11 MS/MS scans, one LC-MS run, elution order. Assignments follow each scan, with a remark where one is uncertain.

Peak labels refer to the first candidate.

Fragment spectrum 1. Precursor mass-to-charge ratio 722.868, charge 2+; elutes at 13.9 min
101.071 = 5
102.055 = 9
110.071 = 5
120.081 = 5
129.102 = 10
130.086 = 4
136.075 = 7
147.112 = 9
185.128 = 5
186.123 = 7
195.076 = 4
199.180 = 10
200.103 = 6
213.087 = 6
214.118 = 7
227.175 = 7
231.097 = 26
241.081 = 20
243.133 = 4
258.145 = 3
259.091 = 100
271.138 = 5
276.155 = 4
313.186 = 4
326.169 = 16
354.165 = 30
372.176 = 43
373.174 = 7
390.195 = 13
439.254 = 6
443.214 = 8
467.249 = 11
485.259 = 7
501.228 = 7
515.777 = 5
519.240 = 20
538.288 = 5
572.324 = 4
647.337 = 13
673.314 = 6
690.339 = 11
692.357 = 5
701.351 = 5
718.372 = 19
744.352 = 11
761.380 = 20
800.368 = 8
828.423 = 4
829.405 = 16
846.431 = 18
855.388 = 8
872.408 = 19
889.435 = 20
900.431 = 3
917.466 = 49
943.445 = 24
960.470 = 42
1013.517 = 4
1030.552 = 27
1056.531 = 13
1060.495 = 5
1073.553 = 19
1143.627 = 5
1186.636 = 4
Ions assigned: 147.112 (y(1)), 276.155 (y(2)), 390.195 (y(3)), 519.240 (y(4)), 690.339 (y(5)), 761.380 (y(6)), 889.435 (y(7)), 960.470 (y(8)), 1073.553 (y(9)), 1186.636 (y(10)), 259.091 (b(2)), 372.176 (b(3)), 485.259 (b(4)), 129.102 (y(1)-H2O), 130.086 (y(1)-NH3), 258.145 (y(2)-H2O), 373.174 (y(3)-NH3), 501.228 (y(4)-H2O), 673.314 (y(5)-NH3), 744.352 (y(6)-NH3), 872.408 (y(7)-NH3), 943.445 (y(8)-NH3), 1056.531 (y(9)-NH3), 241.081 (b(2)-H2O), 354.165 (b(3)-H2O), 467.249 (b(4)-H2O), 538.288 (b(5)-H2O), 102.055 (a(1)), 231.097 (a(2)), 185.128 (int LA), 199.180 (int IL-CO), 200.103 (int AQ), 227.175 (int IL), 243.133 (int EI), 271.138 (int AQA), 313.186 (int LAQ), 101.071 (imm. Q)
Interpretation: EEILAQAK[Carbamyl]ENEK, probability 0.90
Bonds covered: 10 of 11 | Measured neutral mass: 1443.721 Da

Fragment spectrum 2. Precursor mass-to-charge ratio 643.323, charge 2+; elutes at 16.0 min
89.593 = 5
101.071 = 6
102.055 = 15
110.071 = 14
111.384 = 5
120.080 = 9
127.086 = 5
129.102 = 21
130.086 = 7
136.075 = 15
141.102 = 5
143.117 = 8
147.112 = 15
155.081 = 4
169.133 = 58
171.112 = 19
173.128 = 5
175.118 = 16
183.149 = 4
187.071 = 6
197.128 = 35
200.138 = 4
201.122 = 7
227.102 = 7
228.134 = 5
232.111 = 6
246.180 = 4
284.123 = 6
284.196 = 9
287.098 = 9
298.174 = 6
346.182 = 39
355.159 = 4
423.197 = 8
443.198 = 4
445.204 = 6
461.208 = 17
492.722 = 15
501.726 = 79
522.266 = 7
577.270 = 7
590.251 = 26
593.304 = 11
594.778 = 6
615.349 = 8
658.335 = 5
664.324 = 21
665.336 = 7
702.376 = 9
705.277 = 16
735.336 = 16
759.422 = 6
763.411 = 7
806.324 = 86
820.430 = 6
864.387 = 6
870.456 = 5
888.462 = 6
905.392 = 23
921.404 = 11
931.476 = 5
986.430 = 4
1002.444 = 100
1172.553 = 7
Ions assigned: 175.118 (y(1)), 346.182 (y(3)), 461.208 (y(4)), 590.251 (y(5)), 705.277 (y(6)), 806.324 (y(7)), 905.392 (y(8)), 1002.444 (y(9)), 501.726 (y(9)^2), 1172.553 (y(11)), 171.112 (b(2)), 284.196 (b(3)), 443.198 (y(4)-H2O), 492.722 (y(9)-H2O^2), 143.117 (a(2)), 169.133 (int PV-CO), 173.128 (int VT-CO), 197.128 (int PV), 201.122 (int VT), 287.098 (int N[Deamidated]GN), 298.174 (int PVT), 102.055 (imm. E)
Interpretation: IGIPVTDEN[Deamidated]GNR, probability 0.98
Bonds covered: 10 of 11 | Measured neutral mass: 1284.631 Da

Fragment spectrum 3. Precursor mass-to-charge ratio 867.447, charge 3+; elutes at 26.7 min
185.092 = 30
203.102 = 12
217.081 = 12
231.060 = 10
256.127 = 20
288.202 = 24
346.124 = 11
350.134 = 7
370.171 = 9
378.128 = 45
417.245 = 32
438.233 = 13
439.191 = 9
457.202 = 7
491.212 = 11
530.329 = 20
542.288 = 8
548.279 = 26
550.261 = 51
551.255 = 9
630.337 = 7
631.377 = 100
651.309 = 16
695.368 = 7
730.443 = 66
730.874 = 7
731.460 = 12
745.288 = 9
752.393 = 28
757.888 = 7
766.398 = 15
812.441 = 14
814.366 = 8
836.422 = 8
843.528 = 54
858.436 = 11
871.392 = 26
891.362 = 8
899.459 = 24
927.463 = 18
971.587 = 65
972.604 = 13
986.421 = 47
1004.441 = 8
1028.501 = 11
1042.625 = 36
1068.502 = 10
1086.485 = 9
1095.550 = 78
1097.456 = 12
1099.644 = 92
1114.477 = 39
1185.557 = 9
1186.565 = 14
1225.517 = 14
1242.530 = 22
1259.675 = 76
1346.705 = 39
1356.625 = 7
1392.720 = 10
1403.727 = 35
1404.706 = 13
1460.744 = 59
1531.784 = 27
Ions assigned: 812.441 (y(7)), 927.463 (y(8)), 1095.550 (y(10)), 548.279 (y(10)^2), 1392.720 (b(13))
Interpretation: TKTETITGFQVDAIPAN[Deamidated]GQNPIQR, probability 0.60
Measured neutral mass: 2599.319 Da

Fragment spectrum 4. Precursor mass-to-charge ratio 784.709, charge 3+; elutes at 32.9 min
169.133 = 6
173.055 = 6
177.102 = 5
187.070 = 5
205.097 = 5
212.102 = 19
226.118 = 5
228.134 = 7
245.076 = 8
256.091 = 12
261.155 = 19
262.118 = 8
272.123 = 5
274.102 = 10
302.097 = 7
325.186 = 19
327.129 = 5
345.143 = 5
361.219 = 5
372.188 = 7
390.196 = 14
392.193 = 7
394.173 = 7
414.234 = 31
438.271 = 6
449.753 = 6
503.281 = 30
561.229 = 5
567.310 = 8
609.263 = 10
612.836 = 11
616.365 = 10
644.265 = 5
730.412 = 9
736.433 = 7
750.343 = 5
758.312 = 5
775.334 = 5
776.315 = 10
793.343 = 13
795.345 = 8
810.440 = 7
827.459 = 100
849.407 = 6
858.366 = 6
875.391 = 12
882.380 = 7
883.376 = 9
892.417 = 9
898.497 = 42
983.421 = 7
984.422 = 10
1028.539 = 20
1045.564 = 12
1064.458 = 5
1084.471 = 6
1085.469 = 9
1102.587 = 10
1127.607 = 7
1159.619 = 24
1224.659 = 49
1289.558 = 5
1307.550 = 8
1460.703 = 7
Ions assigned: 261.155 (y(2)), 390.196 (y(3)), 503.281 (y(4)), 616.365 (y(5)), 730.412 (y(6)), 827.459 (y(7)), 414.234 (y(7)^2), 898.497 (y(8)), 449.753 (y(8)^2), 1045.564 (y(9)), 1102.587 (y(10)), 1159.619 (y(11)), 1460.703 (y(14)), 392.193 (b(3)), 793.343 (b(7)), 892.417 (b(8)), 1064.458 (b(10)), 1307.550 (b(13)), 372.188 (y(3)-H2O), 810.440 (y(7)-NH3), 1028.539 (y(9)-NH3), 561.229 (b(5)-NH3), 775.334 (b(7)-H2O), 776.315 (b(7)-NH3), 875.391 (b(8)-NH3), 173.055 (int GD), 177.102 (int GF-CO), 187.070 (int DA), 205.097 (int GF), 212.102 (int PN), 228.134 (int NI), 245.076 (int DE), 262.118 (int GGF), 272.123 (int VGD), 302.097 (int GDE), 325.186 (int PNI), 438.271 (int PNIL), 567.310 (int PNILE)
Interpretation: YGK[Carbamyl]DATNVGDEGGFAPNILENK, probability 0.65; [Carbamyl]-YGKDATNVGDEGGFAPNILENK, probability 0.25
Measured neutral mass: 2351.105 Da

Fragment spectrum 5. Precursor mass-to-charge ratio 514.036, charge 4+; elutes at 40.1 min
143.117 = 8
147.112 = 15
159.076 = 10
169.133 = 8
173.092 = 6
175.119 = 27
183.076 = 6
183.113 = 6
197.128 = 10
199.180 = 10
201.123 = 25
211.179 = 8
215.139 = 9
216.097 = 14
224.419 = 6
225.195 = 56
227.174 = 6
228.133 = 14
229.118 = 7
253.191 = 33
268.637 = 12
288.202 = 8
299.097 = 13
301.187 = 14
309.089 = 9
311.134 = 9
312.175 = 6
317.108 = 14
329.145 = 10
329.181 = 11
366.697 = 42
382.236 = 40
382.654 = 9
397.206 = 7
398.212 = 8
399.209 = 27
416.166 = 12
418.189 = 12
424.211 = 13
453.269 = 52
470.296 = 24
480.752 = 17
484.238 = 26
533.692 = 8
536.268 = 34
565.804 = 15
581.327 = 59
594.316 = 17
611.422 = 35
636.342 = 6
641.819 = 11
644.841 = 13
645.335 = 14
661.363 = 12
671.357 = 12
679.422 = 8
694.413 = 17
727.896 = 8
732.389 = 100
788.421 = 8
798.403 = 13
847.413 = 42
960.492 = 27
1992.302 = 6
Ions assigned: 175.119 (y(1)), 312.175 (y(2)), 399.209 (y(3)), 536.268 (y(4)), 268.637 (y(4)^2), 732.389 (y(6)), 366.697 (y(6)^2), 847.413 (y(7)), 424.211 (y(7)^2), 960.492 (y(8)), 480.752 (y(8)^2), 565.804 (y(10)^2), 594.316 (y(11)^2), 644.841 (y(12)^2), 253.191 (b(2)), 382.236 (b(3)), 453.269 (b(4)), 581.327 (b(5)), 694.413 (b(6)), 671.357 (y(13)-H2O^2), 727.896 (y(14)-H2O^2), 225.195 (a(2)), 159.076 (int TG), 169.133 (int PV-CO), 173.092 (int AT), 197.128 (int PV), 199.180 (int II-CO), 201.123 (int ID-CO), 216.097 (int TGG), 227.174 (int II), 228.133 (int GGI), 229.118 (int ID), 311.134 (int EAQ-H2O), 329.145 (int EAQ), 329.181 (int TGGI)
Interpretation: [Delta:H(2)C(2)]-LLEAQIATGGIIDPVHSHR, probability 0.90
Bonds covered: 15 of 18 | Measured neutral mass: 2052.115 Da

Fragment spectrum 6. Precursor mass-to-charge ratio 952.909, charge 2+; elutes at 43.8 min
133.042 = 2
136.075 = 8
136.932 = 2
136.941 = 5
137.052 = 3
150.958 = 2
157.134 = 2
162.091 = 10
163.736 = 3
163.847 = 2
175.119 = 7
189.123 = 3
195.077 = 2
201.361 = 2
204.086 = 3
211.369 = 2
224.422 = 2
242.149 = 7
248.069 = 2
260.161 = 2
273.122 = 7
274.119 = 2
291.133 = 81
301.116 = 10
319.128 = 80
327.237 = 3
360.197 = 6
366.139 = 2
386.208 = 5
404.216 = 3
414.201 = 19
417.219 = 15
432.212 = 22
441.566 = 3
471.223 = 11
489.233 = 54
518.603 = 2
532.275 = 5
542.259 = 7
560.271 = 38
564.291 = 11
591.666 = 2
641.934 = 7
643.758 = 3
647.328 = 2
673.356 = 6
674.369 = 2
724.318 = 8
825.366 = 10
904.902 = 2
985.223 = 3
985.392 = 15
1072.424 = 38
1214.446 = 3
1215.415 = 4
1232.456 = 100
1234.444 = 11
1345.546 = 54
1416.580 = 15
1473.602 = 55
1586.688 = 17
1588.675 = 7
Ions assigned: 175.119 (y(1)), 360.197 (y(3)), 417.219 (y(4)), 564.291 (y(5)), 724.318 (y(6)), 825.366 (y(7)), 985.392 (y(8)), 1072.424 (y(9)), 1232.456 (y(10)), 1345.546 (y(11)), 1416.580 (y(12)), 1473.602 (y(13)), 1586.688 (y(14)), 319.128 (b(2)), 432.212 (b(3)), 489.233 (b(4)), 560.271 (b(5)), 673.356 (b(6)), 1214.446 (y(10)-H2O), 301.116 (b(2)-H2O), 414.201 (b(3)-H2O), 471.223 (b(4)-H2O), 542.259 (b(5)-H2O), 291.133 (a(2)), 404.216 (a(3)), 532.275 (a(5)), 242.149 (int LGA), 248.069 (int C[Carbamidomethyl]S), 274.119 (int IC[Carbamidomethyl]), 133.042 (imm. C(cam)), 136.075 (imm. Y)
Interpretation: [Delta:H(2)C(2)]-EYLGAIC[Carbamidomethyl]SC[Carbamidomethyl]TC[Carbamidomethyl]FGGQR, probability 0.80
Measured neutral mass: 1903.803 Da

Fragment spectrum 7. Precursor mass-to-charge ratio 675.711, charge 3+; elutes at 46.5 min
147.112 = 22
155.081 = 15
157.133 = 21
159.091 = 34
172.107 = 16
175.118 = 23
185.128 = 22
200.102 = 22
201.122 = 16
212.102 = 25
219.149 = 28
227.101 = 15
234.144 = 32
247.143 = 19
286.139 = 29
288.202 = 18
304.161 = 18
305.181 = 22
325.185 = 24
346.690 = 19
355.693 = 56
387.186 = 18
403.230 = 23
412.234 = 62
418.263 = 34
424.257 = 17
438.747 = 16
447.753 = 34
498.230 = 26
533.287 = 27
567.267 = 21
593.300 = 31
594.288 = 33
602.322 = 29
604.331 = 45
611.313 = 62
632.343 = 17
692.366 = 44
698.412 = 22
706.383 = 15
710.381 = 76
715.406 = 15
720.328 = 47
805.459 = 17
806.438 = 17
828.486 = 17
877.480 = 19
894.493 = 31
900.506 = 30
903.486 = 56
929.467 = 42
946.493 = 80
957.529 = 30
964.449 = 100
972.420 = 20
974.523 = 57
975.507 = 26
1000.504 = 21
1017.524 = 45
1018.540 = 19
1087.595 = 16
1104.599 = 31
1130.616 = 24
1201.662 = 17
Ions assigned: 147.112 (y(1)), 1017.524 (y(10)), 1130.616 (y(11)), 1201.662 (y(12)), 200.102 (b(2)), 498.230 (b(5)), 611.313 (b(6)), 710.381 (b(7)), 894.493 (b(9)), 1000.504 (y(10)-NH3), 698.412 (y(14)-H2O^2), 593.300 (b(6)-H2O), 594.288 (b(6)-NH3), 692.366 (b(7)-H2O), 805.459 (b(8)-H2O), 806.438 (b(8)-NH3), 877.480 (b(9)-NH3), 172.107 (a(2)), 325.185 (int PNI), 424.257 (int PNIV)
Interpretation: QASPNIVIALSGNKADLANK at M+1, probability 0.90
Bonds covered: 8 of 19 | Measured neutral mass: 2024.111 Da (M+1 peak)

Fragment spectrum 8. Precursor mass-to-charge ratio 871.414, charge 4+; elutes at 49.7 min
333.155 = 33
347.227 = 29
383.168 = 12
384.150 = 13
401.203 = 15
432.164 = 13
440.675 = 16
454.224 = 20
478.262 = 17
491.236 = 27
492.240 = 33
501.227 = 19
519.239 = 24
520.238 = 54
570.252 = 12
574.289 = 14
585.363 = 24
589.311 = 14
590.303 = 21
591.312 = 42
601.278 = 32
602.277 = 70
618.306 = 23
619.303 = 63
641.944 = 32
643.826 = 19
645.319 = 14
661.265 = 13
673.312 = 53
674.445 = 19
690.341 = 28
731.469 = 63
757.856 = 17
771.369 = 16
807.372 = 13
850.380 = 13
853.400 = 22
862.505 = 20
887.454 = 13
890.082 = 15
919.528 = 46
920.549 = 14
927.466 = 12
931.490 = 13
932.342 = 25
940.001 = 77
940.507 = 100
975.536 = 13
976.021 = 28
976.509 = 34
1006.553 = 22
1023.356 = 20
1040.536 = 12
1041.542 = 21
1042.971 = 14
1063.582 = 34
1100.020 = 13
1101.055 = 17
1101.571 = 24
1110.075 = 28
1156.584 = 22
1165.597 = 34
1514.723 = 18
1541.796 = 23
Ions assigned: 347.227 (y(3)), 674.445 (y(6)), 731.469 (y(7)), 862.505 (y(8)), 919.528 (y(9)), 1006.553 (y(10)), 1063.582 (y(11)), 887.454 (y(19)^2), 1110.075 (y(23)^2), 501.227 (b(4)), 432.164 (b(7)^2), 1023.356 (b(8)), 661.265 (b(11)^2), 807.372 (b(22)^3), 1101.055 (y(23)-H2O^2), 1101.571 (y(23)-NH3^2), 1165.597 (y(24)-NH3^2), 570.252 (b(5)-H2O), 333.155 (int QGF)
Interpretation: K[Carbamyl]EAESC[Carbamidomethyl]DC[Carbamidomethyl]LQGFQLTHSLGGGTGSGMGTLLISK, probability 0.35
Measured neutral mass: 3481.627 Da

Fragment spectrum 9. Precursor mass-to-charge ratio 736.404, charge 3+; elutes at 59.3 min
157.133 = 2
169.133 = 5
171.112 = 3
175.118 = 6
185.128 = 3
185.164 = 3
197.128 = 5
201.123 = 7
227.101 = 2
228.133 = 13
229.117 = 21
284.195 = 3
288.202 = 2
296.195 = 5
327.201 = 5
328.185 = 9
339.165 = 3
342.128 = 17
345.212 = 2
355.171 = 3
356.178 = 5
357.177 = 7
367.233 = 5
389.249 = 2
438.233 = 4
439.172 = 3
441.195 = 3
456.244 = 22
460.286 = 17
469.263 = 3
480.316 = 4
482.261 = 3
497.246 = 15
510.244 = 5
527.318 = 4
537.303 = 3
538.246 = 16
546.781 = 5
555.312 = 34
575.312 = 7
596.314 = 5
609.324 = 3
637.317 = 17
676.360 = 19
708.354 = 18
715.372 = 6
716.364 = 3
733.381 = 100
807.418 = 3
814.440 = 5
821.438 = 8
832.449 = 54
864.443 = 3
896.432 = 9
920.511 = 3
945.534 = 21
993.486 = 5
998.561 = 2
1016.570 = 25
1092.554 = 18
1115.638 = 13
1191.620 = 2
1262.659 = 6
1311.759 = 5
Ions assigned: 175.118 (y(1)), 288.202 (y(2)), 389.249 (y(3)), 460.286 (y(4)), 575.312 (y(5)), 676.360 (y(6)), 733.381 (y(7)), 832.449 (y(8)), 945.534 (y(9)), 1016.570 (y(10)), 1115.638 (y(11)), 1311.759 (y(13)), 229.117 (b(2)), 328.185 (b(3)), 456.244 (b(4)), 555.312 (b(5)), 896.432 (b(8)), 993.486 (b(9)), 1092.554 (b(10)), 1191.620 (b(11)), 1262.659 (b(12)), 715.372 (y(7)-H2O), 814.440 (y(8)-H2O), 998.561 (y(10)-H2O), 438.233 (b(4)-H2O), 537.303 (b(5)-H2O), 201.123 (a(2)), 527.318 (a(5)), 157.133 (int AL-CO), 169.133 (int VP-CO), 171.112 (int VA), 185.128 (int AL), 197.128 (int VP), 227.101 (int PE), 228.133 (int VQ), 284.195 (int VAL), 296.195 (int PVV), 327.201 (int VQV), 339.165 (int EVQ-H2O), 342.128 (int PED), 357.177 (int EVQ), 367.233 (int PVVA), 441.195 (int VPED), 480.316 (int PVVAL), 538.246 (int PEDPV), 637.317 (int PEDPVV)
Interpretation: VEVQVPEDPVVALVGTDATLR, probability 0.99
Bonds covered: 17 of 20 | Measured neutral mass: 2206.190 Da | Peptide ends: one end was not made by the enzyme

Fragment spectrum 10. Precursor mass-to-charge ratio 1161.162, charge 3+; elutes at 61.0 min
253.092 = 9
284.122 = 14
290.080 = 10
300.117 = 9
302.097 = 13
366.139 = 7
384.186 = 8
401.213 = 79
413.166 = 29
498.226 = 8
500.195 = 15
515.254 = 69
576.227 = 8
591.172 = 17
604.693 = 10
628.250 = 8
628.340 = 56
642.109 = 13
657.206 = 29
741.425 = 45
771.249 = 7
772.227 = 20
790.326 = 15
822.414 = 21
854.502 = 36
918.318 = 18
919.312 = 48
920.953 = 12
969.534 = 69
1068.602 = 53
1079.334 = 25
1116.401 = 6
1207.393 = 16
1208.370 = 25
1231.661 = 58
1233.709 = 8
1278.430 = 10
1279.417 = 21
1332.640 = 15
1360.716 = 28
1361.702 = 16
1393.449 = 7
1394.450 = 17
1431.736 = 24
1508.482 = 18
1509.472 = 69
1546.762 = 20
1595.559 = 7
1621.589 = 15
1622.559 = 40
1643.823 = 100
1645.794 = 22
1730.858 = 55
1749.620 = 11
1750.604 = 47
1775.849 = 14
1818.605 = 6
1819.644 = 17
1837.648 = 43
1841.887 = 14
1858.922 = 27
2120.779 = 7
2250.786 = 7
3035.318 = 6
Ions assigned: 401.213 (y(3)), 515.254 (y(4)), 628.340 (y(5)), 741.425 (y(6)), 854.502 (y(7)), 969.534 (y(8)), 1068.602 (y(9)), 1231.661 (y(10)), 1360.716 (y(11)), 1431.736 (y(12)), 1546.762 (y(13)), 1643.823 (y(14)), 822.414 (y(14)^2), 1730.858 (y(15)), 1858.922 (y(16)), 253.092 (b(2)), 657.206 (b(6)), 772.227 (b(7)), 919.312 (b(8)), 1079.334 (b(9)), 1208.370 (b(10)), 604.693 (b(10)^2), 1279.417 (b(11)), 1394.450 (b(12)), 1509.472 (b(13)), 1622.559 (b(14)), 1750.604 (b(15)), 1837.648 (b(16)), 2120.779 (b(19)), 384.186 (y(3)-NH3), 498.226 (y(4)-NH3), 1841.887 (y(16)-NH3), 920.953 (y(16)-H2O^2), 1819.644 (b(16)-H2O), 1116.401 (b(20)-H2O^2), 284.122 (int PDA), 290.080 (int C[Carbamidomethyl]E), 300.117 (int SPD), 302.097 (int ADD), 413.166 (int PDAE), 576.227 (int PDAEY)
Interpretation: HDDSSDN[Deamidated]FC[Carbamidomethyl]EADDIQSPDAEYVDLLLNPER at M+1, probability 0.90
Bonds covered: 23 of 29 | Measured neutral mass: 3480.464 Da (M+1 peak)

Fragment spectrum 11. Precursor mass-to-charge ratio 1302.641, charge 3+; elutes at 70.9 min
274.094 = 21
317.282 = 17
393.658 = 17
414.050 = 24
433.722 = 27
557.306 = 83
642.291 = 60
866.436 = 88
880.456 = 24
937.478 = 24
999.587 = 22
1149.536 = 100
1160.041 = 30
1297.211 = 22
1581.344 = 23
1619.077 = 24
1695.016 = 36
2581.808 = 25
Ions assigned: 557.306 (y(5)), 866.436 (y(8)), 433.722 (y(8)^2), 937.478 (y(9)), 880.456 (b(7))
Interpretation: YIVNVYQISEEGEQSLILSTSQTTAPDAPPDPAVDR at M+2, probability 0.20; YIVNVYQISEEGEQSLILSTSQ[Deamidated]TTAPDAPPDPAVDR at M+1, probability 0.20; YIVNVYQISEEGEQ[Deamidated]SLILSTSQTTAPDAPPDPAVDR at M+1, probability 0.15
Measured neutral mass: 3904.901 Da (M+2 peak)

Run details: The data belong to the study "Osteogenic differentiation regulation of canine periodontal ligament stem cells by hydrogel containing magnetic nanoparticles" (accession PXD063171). The sample analysed here came from Canis lupus lupus. Sample details: material: periodontal ligament stem cells. Enzyme: trypsin. Note that the instrument was Q Exactive.